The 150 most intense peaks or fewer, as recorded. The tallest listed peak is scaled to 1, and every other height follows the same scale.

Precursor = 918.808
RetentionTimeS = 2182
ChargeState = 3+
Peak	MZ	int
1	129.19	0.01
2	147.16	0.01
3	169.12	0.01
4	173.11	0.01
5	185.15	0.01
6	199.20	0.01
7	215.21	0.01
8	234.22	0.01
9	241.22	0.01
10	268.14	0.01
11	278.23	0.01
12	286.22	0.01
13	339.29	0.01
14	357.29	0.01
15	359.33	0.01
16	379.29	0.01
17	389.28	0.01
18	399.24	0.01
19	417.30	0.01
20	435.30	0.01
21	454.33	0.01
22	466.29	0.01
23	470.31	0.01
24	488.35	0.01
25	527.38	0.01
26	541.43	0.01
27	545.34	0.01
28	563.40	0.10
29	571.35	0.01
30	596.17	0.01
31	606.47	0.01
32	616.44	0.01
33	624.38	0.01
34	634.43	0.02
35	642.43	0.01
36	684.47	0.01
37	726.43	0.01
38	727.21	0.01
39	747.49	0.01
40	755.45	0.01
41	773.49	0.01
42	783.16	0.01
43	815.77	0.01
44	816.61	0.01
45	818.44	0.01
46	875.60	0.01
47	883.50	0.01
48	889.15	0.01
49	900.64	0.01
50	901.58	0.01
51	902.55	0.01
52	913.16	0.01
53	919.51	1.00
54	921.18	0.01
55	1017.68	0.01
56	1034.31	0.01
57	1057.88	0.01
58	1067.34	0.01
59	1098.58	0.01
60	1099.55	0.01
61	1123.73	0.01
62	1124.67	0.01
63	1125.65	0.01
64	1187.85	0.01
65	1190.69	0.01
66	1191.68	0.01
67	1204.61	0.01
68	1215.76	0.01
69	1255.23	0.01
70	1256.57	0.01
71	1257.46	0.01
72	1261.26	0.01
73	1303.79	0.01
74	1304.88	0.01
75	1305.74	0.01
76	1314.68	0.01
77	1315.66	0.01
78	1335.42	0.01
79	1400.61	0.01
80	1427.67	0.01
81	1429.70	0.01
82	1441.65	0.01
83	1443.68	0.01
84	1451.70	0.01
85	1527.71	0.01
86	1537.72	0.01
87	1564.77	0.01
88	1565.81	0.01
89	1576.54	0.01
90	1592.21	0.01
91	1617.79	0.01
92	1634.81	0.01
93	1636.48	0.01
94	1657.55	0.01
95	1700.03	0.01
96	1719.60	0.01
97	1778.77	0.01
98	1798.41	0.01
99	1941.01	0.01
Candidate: EISQSRNPSVSEHLPDEKVQLFSK
Probability correct: 0.90
PTMs: none | Theoretical neutral mass: 2753.3984 Da | Backbone bonds with an ion: 5 of 23 | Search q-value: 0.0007 | Neutral mass: 2753.402 Da | Stretches of unproven order: E1-S5, R6-N7, P8-E12, P15-K24
Ion assignments: b5 at 545.34 | b13++ at 726.43 | b14++ at 783.16 | b7 at 815.77 | b7 iso1 at 816.61 | y10 at 1190.69 | y10 iso1 at 1191.68 | b12 at 1314.68 | b12 iso1 at 1315.66

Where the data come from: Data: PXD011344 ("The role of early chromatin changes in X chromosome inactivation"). Taxon: Mus musculus. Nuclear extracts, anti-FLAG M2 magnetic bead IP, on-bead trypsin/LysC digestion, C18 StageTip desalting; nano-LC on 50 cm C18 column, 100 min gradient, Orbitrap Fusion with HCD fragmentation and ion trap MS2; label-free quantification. Sample details: strain: TX1072 female embryonic stem cell line or derived clone; material: embryonic stem cell nuclear extract; extract: anti-FLAG immunoprecipitation, on-bead digest. Enzymatic digestion was performed using trypsin. MS2 spectra: HCD, acquired on Orbitrap Fusion. MS2 resolution: low (0.5 m/z tolerance).